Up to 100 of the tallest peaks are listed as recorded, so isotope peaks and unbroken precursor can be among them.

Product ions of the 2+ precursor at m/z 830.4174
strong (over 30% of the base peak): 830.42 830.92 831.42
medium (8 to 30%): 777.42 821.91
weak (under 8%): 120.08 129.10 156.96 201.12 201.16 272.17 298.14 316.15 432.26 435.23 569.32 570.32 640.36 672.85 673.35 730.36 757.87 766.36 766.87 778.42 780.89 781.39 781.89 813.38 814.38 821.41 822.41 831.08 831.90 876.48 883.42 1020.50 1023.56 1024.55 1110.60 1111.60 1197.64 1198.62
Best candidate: VTDFSSFVHAHREK 99%
PTMs: none
Fragment assignments: 120.08 is imm. F, 129.10 is y1-H2O, 201.12 is b2, 298.14 is b3-H2O, 316.15 is b3, 432.26 is y3, 569.32 is y4, 570.32 is y4 13C, 640.36 is y5, 672.85 is y11(2+), 730.36 is y12(2+), 777.42 is y6, 778.42 is y6 13C, 780.89 is y13(2+), 781.39 is y13(2+) 13C, 781.89 is y13(2+) 13C2, 821.41 is p-H2O(2+), 821.91 is p-NH3(2+), 830.42 is p(2+), 830.92 is p(2+) 13C, 831.42 is p(2+) 13C2, 876.48 is y7, 883.42 is b8, 1023.56 is y8, 1024.55 is y8 13C, 1110.60 is y9, 1111.60 is y9 13C

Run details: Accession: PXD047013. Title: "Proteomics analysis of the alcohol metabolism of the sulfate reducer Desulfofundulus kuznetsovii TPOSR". Sample organism: Desulfofundulus sp. TPOSR. Conditions of this sample: strain: TPOSR (DSM 110707); genome: GCF_011393055.1; material: cells; treatment: lactate (20 mM) as electron donor; time: mid-exponential phase. Proteolysis: trypsin. The measurements used Orbitrap Exploris 480 as the mass spectrometer and HCD for fragmentation.